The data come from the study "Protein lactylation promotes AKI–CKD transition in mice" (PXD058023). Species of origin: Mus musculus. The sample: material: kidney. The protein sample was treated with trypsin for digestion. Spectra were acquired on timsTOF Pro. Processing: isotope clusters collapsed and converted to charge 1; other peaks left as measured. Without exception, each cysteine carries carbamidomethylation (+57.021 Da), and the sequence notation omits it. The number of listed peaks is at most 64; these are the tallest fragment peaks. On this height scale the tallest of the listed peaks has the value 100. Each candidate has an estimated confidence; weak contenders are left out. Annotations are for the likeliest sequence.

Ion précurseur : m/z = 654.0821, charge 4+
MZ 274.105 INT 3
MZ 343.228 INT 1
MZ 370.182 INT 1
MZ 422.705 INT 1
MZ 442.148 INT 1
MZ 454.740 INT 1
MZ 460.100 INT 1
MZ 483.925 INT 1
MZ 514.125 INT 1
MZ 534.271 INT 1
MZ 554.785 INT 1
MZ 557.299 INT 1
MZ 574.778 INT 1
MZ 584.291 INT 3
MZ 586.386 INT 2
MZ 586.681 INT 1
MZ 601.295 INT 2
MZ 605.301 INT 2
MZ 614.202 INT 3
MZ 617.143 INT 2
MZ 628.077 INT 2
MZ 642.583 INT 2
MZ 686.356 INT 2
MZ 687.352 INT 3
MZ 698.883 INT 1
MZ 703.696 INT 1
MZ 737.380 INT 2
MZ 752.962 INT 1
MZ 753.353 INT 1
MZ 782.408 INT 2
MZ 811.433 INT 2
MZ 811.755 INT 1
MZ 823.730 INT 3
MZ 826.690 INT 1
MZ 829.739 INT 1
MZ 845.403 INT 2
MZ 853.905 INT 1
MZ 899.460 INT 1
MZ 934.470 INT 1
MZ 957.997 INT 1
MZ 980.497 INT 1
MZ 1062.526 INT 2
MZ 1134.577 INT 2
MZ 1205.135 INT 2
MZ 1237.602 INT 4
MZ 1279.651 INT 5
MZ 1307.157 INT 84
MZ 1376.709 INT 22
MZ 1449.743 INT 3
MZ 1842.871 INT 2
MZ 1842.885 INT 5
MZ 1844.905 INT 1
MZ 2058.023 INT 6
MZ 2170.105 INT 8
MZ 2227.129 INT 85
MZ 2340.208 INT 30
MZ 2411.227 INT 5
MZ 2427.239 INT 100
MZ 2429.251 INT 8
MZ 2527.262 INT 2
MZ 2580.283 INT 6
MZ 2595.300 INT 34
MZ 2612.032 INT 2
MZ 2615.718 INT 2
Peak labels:
| m/z | ion |
|---|---|
| 1279.651 | y12 |
| 1376.709 | y13 |
| 1842.885 | y17 |
| 2170.105 | y19 |
| 2227.129 | y20 |
| 2340.208 | y21 |
| 2427.239 | y22 |
| 274.105 | b3 |
| 557.299 | b6 |
| 454.740 | b8^2+ |
| 1237.602 | b11 |
| 1205.135 | y22-H2O^2+ |
| 574.778 | b10-H2O^2+ |
| 1307.157 | prec^2+ |
Peptide matches:
- GESLGIK[+86.0368]HEEAPGHRPTTNPNASK | 40%
Neutral mass: 2612.299 Da